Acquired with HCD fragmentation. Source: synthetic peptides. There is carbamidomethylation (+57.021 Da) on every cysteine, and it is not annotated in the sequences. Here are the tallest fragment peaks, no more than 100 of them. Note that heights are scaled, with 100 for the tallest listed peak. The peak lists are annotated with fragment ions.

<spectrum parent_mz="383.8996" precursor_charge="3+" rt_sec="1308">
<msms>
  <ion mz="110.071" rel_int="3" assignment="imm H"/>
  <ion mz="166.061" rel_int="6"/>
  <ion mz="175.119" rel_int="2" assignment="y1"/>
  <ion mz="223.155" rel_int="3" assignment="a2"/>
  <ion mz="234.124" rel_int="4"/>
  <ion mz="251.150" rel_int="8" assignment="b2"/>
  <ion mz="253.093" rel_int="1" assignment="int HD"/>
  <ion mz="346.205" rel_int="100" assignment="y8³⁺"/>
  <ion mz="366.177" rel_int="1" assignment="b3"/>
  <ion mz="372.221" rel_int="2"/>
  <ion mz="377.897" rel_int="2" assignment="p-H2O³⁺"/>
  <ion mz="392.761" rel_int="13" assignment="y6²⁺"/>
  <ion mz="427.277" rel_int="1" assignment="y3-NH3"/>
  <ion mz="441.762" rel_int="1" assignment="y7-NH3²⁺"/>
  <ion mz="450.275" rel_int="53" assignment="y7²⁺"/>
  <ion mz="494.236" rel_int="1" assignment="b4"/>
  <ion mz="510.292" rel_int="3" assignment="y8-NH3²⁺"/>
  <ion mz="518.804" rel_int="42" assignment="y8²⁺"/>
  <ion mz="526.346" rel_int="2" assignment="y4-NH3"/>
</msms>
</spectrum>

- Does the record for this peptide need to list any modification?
  The answer is no.

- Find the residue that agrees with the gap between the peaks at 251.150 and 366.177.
  The residue mass of aspartate (D) is 115.027, which matches the gap of 115.027.

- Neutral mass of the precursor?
  1148.677 Da = 3 × (m/z − 1.00728).

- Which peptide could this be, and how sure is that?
  IHDQIVRIR
Est. probability: 0.99